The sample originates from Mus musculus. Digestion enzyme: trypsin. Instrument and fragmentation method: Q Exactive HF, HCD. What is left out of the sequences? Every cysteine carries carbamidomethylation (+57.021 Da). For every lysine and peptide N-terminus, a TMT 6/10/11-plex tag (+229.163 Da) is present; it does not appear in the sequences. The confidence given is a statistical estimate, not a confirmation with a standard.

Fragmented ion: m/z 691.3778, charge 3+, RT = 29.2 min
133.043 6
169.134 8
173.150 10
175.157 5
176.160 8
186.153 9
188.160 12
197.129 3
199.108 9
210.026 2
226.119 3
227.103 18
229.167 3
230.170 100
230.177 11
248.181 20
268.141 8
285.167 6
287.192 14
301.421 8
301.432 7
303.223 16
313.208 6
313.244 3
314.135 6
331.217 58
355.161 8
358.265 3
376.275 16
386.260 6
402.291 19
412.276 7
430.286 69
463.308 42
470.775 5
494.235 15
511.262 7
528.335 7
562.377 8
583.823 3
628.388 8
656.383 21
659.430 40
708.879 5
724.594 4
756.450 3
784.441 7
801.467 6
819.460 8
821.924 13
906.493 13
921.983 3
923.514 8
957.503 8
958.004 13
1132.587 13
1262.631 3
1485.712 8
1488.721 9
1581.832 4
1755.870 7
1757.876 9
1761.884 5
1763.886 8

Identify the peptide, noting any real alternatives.
1. TVPEQRPESCPVSK: 0.99

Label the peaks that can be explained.
mz,ion
230.17,tag ion
430.29,b2
331.22,b1
463.31,y2
659.43,y4
656.38,b4
402.29,a2
227.10,int PE
303.22,a1
376.28,y1
906.49,y6
821.92,y12++
1132.59,y8
199.11,int PE-CO
355.16,int PEQ
819.46,y5
562.38,y3
923.51,b6-NH3
169.13,int VP-CO
628.39,a4
784.44,b5
511.26,int PEQR
412.28,b2-H2O
133.04,imm. C(cam)
314.14,int PES
285.17,int QR
470.78,b6++
708.88,y10++
756.45,a5
583.82,b8++
197.13,int VP
358.27,y1-H2O

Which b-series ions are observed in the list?
b1, b2, b4, b5, b6 and b8.

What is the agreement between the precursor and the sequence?
The expected m/z is 691.3785, making the error -1.1 ppm.

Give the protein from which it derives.
CCAAT/enhancer-binding protein zeta (Cebpz, A0A0R4J046), residues 144 to 157.

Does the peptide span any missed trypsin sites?
It has none.